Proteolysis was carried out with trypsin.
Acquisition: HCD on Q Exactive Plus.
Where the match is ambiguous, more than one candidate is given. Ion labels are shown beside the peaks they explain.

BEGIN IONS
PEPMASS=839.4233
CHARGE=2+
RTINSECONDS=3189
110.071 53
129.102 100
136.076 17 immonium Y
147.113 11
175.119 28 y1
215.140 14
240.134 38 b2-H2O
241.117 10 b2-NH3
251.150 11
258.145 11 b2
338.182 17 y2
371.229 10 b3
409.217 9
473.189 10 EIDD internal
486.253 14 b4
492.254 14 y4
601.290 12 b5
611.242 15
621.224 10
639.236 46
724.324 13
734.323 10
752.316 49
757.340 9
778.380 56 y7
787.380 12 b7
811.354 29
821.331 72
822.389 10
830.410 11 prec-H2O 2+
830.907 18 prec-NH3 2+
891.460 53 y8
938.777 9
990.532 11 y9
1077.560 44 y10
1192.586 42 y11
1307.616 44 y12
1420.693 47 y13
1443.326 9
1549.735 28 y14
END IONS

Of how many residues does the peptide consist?
Residue count: 15.

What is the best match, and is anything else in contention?
KEIDDSVLGQTGPYR (prob. 0.99)

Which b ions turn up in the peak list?
b2, b3, b4, b5 and b7.